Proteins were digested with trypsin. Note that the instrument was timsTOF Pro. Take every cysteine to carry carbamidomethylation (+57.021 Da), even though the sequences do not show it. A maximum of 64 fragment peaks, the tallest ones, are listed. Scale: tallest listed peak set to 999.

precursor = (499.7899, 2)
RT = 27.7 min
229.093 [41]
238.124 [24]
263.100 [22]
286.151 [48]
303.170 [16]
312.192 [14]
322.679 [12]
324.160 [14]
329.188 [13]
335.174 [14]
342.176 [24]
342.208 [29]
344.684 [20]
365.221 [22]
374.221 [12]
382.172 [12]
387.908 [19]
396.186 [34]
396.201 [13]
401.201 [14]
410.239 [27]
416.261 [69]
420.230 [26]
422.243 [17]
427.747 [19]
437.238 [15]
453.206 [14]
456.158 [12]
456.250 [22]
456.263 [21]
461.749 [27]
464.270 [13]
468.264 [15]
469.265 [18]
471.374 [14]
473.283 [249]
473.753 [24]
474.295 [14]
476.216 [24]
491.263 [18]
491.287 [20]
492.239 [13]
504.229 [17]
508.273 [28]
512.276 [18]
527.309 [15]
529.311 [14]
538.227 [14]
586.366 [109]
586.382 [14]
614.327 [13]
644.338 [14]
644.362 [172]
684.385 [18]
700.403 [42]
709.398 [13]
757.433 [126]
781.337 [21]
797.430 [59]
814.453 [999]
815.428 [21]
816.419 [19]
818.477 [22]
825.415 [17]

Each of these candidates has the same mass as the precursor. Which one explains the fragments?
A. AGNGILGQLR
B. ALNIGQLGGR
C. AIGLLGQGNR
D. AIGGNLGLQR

D, which is AIGGNLGLQR. Matched b and y ions stand at 4 for A, 3 for B, 5 for C and 7 for D.

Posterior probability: 99%
Fragment assignments:
814.453 y(8)
473.283 y(4)
757.433 y(7)
586.366 y(5)
416.261 y(3)
797.430 y(8)-17
286.151 y(2)-17
700.403 y(6)
229.093 int. GGN
396.186 b(5)-17
342.176 int. IGGN
456.250 y(4)-17
464.270 y(9)(2+)